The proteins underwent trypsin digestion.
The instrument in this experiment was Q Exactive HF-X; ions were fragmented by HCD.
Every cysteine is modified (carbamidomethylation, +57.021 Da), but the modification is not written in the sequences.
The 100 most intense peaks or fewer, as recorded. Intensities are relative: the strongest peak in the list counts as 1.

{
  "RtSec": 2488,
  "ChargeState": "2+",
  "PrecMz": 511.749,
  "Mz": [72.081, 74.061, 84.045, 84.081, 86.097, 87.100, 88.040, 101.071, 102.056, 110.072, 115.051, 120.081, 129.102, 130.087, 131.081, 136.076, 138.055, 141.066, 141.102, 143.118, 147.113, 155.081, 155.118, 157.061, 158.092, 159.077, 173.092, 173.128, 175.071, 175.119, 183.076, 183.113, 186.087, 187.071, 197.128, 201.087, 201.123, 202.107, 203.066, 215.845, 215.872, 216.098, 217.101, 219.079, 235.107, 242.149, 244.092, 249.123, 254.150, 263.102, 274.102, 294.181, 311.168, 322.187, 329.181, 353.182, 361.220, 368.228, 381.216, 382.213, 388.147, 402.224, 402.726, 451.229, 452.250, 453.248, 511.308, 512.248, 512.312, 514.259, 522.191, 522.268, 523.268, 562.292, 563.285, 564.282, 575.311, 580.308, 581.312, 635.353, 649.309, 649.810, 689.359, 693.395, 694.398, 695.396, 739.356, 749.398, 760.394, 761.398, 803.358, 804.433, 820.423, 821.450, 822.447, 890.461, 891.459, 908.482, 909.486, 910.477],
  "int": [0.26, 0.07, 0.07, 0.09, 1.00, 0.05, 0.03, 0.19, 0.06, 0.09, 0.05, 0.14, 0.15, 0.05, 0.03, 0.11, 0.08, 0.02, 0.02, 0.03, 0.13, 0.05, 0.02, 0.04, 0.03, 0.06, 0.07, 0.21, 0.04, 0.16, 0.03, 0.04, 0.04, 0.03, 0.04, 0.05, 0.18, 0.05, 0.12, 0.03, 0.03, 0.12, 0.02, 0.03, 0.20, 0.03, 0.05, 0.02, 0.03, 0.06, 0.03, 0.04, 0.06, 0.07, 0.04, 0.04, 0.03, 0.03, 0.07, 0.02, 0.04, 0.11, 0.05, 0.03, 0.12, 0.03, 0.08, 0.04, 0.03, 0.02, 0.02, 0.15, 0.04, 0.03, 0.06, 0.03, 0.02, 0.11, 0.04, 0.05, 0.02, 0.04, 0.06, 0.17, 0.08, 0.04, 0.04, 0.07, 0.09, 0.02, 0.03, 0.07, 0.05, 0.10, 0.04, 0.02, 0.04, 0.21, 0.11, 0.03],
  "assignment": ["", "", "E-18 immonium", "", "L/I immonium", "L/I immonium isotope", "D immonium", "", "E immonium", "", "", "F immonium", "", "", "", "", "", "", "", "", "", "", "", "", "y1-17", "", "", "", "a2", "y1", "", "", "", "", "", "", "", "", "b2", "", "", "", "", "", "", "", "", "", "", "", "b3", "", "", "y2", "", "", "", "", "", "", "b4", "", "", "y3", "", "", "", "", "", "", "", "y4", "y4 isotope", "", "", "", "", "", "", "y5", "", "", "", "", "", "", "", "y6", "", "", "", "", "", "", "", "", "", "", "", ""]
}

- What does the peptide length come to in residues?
  Residues: 9.

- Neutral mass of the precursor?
  The m/z less the proton mass (1.00728), all multiplied by 2, is 1021.483 Da.

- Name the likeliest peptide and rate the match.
  SDANIAEFR (99%)

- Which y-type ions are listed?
  y1, y2, y3, y4, y5 and y6.